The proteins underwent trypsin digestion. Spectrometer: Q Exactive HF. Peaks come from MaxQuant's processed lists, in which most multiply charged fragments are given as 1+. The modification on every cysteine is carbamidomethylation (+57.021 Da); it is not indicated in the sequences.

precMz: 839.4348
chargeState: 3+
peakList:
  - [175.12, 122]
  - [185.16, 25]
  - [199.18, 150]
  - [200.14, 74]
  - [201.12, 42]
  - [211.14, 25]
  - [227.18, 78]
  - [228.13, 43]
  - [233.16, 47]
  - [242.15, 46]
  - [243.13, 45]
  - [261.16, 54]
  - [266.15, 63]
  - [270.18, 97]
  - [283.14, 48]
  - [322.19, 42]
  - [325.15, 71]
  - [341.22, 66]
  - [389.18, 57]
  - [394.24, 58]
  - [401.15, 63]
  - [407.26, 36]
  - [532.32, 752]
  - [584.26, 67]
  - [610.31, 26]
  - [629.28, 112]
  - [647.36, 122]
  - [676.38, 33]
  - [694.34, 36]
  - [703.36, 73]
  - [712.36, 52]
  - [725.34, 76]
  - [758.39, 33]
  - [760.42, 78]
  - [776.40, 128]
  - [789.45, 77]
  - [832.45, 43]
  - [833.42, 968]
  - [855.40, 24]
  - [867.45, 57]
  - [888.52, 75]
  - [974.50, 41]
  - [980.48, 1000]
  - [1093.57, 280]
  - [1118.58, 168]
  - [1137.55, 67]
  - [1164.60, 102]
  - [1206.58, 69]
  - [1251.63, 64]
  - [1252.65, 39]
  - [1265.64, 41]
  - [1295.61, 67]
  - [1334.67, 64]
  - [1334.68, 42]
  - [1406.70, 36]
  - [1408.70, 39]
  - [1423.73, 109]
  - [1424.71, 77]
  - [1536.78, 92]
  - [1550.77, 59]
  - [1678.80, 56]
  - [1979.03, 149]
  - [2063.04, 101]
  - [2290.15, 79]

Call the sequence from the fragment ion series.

Given a precursor m/z of 839.4348 and a charge of 3+, the neutral mass equals 2515.283 Da.

Reading from the C-terminal end, the y series starts at water plus a proton (19.018):
y1 175.12: +156.10 = R
y2 322.19: +147.07 = F
y4 532.32: +210.13 = a gap that fits L/I + P (order open)
y5 647.36: +115.04 = D
y6 776.40: +129.04 = E
y7 833.42: +57.02 = G
y8 980.48: +147.06 = F
y9 1093.57: +113.09 = L/I
y10 1164.60: +71.03 = A
y11 1251.63: +87.03 = S
Gap from the last y ion to MH+: 1264.66 = an unassigned stretch

b series (read from the N-terminus; start 1.007, a proton):
b ion 394.24: +393.23 = an unassigned stretch
b ion 676.38: +282.14 = an unassigned stretch
b ion 789.45: +113.07 = L/I
b ion 888.52: +99.07 = V
b ion 1118.58: +230.06 = perhaps D + D
b ion 1265.64: +147.06 = F
b ion 1423.73: +158.09 = an unassigned stretch

These steps get as far as {393.23}{282.14}LV{230.06}FSALFGED{210.13}FR, leaving the gaps open. L = Leu or Ile.

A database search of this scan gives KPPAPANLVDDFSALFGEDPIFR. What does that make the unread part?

Gap 393.23 -> KPPA (393.238)
Gap 282.14 -> PAN (282.133)
Gap 230.06 -> DD (230.054)
Gap 210.13 -> PI (210.137)
Whole peptide: calculated 2515.275 Da, measured 2515.283.

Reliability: 99%
Ion assignments: 175.12 y1; 200.14 internal NL-CO; 211.14 internal PI; 228.13 internal NL; 266.15 internal PPA; 283.14 internal PAN; 322.19 y2; 394.24 b4; 532.32 y4; 647.36 y5; 676.38 b7; 703.36 b14-H2O++; 712.36 b14++; 758.39 y6-H2O; 776.40 y6; 789.45 b8; 833.42 y7; 855.40 y15-H2O++; 888.52 b9; 980.48 y8; 1093.57 y9; 1118.58 b11; 1137.55 y21-NH3++; 1164.60 y10; 1251.63 y11; 1265.64 b12; 1334.67 b13-H2O; 1406.70 b14-NH3; 1423.73 b14; 1536.78 b15